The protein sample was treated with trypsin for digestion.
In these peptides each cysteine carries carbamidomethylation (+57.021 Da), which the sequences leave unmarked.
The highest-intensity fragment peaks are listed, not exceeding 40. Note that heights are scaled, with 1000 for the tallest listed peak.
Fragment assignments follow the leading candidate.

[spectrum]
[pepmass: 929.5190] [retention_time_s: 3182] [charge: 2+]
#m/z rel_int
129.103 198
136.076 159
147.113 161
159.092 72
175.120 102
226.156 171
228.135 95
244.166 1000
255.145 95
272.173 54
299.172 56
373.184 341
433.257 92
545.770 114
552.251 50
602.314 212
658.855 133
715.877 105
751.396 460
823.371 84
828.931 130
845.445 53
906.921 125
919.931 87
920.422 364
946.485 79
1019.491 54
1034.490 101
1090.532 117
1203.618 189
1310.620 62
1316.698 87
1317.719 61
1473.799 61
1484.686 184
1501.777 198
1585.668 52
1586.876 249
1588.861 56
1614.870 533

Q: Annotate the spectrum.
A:
147.113: y1
244.166: y2
433.257: b3
1019.491: b8
1090.532: b9
545.770: b9++
1203.618: b10
602.314: b10++
1316.698: b11
658.855: b11++
715.877: b12++
1501.777: b13
751.396: b13++
1614.870: b14
129.103: y1-H2O
226.156: y2-H2O
1586.876: a14
228.135: internal-LN
299.172: internal-LNA
136.076: imm(Y)
159.092: imm(W)

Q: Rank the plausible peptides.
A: LYRPWSSEALLNAIPK
Match probability: 0.99
Could also be: -

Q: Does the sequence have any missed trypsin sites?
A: No, none.